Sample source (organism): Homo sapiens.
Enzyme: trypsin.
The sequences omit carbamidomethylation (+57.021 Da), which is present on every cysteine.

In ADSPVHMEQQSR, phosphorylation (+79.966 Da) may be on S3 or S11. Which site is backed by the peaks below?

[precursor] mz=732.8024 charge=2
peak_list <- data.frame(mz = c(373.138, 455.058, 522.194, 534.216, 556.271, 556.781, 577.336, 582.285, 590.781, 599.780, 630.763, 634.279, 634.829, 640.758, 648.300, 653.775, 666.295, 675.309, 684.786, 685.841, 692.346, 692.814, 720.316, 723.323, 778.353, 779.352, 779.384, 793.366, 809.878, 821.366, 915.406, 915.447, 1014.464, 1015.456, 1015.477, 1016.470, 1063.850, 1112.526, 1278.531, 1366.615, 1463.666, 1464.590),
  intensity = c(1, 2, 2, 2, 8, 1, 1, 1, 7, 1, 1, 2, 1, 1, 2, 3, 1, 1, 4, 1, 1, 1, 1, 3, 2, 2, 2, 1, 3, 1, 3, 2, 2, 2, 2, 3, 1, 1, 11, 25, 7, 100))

The site is S3, that is, ADS[Phospho]PVHMEQQSR. The evidence from y9++ at 556.271, y6 at 778.353 and y7 at 915.406 fits S3 and not S11.

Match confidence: 99%
Assigned peaks: {"556.27": "y9++", "590.78": "y10-H3PO4++", "630.76": "y10-H2O++", "648.30": "y11-H3PO4++", "720.32": "b7-H3PO4", "778.35": "y6", "915.41": "y7", "1278.53": "y10", "1464.59": "prec"}